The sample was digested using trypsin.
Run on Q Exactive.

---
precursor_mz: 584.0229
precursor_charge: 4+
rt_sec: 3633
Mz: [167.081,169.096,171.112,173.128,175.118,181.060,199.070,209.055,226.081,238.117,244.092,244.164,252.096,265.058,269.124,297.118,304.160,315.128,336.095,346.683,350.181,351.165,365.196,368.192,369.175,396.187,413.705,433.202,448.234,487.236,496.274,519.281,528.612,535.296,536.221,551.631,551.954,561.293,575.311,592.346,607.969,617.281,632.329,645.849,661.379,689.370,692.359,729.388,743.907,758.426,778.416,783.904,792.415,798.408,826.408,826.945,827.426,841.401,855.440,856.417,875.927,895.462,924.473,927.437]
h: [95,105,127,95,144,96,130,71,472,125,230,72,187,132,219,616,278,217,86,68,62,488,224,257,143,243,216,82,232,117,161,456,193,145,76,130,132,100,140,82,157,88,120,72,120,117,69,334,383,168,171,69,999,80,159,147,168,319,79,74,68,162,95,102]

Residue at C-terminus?
It is arginine (R).

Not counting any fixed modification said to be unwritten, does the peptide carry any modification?
Yes, record phosphorylation on S7 and phosphorylation on S15.

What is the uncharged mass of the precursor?
Neutral mass: 2332.062 Da; formula: (m/z − 1.00728) × 4.

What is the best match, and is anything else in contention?
#1 ENAVAPS[Phospho]PVRAPAPS[Phospho]PAKEER, probability 99%

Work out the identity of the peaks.
175.118 -> y1+, 304.160 -> y2+, 433.202 -> y3+, 561.293 -> y4+, 632.329 -> y5+, 729.388 -> y6+, 365.196 -> y6++, 244.092 -> b2+, 315.128 -> b3+, 798.408 -> y7-H3PO4+, 895.462 -> y8-H3PO4+, 448.234 -> y8-H3PO4++, 645.849 -> y12-H3PO4++, 743.907 -> y14-H3PO4++, 875.927 -> y16-H3PO4++, 226.081 -> b2-H2O+, 297.118 -> b3-H2O+, 396.187 -> b4-H2O+, 336.095 -> int APS[Phospho], 617.281 -> int PS[Phospho]PVR

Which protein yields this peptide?
Paralemmin-1 (PALM, A0A1D5Q535, Macaca mulatta), residues 263 to 283 (not unique: other genes encoding it, 1).

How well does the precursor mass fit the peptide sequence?
Theory gives m/z 584.0226; the error is then +0.5 ppm.